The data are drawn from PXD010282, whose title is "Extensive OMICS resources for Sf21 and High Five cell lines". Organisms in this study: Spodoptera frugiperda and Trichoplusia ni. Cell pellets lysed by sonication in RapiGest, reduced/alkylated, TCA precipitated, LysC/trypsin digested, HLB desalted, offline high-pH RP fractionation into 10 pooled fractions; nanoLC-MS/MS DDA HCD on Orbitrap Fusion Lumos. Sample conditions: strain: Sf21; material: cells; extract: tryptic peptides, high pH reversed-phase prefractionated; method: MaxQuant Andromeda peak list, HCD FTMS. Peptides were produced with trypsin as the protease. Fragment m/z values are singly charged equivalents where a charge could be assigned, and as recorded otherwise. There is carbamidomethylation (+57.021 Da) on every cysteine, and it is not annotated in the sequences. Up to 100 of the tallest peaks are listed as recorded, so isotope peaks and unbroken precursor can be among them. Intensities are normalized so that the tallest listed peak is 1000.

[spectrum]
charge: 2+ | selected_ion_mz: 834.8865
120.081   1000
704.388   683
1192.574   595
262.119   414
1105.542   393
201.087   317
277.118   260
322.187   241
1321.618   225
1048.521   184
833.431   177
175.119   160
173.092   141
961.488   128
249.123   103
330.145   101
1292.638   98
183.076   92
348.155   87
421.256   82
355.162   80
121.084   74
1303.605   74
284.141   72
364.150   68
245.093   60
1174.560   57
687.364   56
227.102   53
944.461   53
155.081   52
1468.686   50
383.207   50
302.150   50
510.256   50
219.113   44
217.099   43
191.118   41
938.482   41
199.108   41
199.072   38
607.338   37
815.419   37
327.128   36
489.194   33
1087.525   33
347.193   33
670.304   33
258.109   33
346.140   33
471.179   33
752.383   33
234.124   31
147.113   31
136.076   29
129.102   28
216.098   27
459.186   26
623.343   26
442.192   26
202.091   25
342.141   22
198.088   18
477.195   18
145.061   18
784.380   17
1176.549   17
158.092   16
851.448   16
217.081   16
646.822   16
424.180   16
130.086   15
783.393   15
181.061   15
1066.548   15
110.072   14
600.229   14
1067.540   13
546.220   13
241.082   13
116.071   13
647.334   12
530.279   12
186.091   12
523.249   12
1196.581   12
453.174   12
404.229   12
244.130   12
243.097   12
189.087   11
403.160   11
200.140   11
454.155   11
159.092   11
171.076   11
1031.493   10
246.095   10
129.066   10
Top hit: EAFESGSQEPWVFR, almost certain, 99%
Modified residues: none
Calculated mass: 1667.7580 Da
Share of listed intensity explained: 78%
Peak labels: 120.081 F immonium | 121.084 F immonium isotope | 145.061 SG internal | 158.092 y1-NH3 | 159.092 W immonium | 173.092 a2 | 175.119 y1 | 183.076 b2-H2O | 189.087 ES-CO internal | 191.118 AF-CO internal | 198.088 SQ-H2O internal | 199.072 ES-H2O internal | 199.108 EP-CO internal | 201.087 b2 | 202.091 b2 isotope | 216.098 SQ internal | 217.081 ES internal | 219.113 AF internal | 227.102 EP internal | 249.123 FE-CO internal | 258.109 QE internal | 277.118 FE internal | 284.141 PW internal | 322.187 y2 | 330.145 b3-H2O | 346.140 FES-H2O internal | 348.155 b3 | 355.162 QEP internal | 364.150 FES internal | 383.207 PWV internal | 404.229 y3-NH3 | 421.256 y3 | 442.192 SQEP internal | 459.186 b4-H2O | 477.195 b4 | 530.279 PWVF internal | 546.220 b5-H2O | 607.338 y4 | 687.364 y5-NH3 | 704.388 y5 | 815.419 y6-H2O | 944.461 y7-NH3 | 961.488 y7 | 1031.493 y8-NH3 | 1048.521 y8 | 1087.525 y9-H2O | 1105.542 y9 | 1174.560 y10-H2O | 1192.574 y10 | 1303.605 y11-H2O | 1321.618 y11 | 1468.686 y12